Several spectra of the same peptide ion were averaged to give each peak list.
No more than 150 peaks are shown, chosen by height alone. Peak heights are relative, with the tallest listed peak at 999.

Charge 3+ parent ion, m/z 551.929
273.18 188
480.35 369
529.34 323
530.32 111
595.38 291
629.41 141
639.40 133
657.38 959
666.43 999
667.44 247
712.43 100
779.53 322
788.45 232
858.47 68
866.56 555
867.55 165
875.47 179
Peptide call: HYVEAGMSLADWFK
Match confidence: secure
PTMs: none; Chemical formula: C77H108N18O21S; Calculated monoisotopic mass: 1652.7657 Da; Explained intensity: 96%; Order not fixed by the main ion series: H1-E4, A5-G6, W12-K14
Fragment ions: a2 273.18, y3 480.35, b4 529.34, y4 595.38, a6 629.41, b6-H2O 639.40, b6 657.38, y5 666.43, y5 iso1 667.44, y6 779.53, b7 788.45, b8-NH3 858.47, y7 866.56, y7 iso1 867.55, b8 875.47

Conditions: Organism: Zea mays. Fragmented by HCD. Fragment m/z values are accurate only to about 0.5.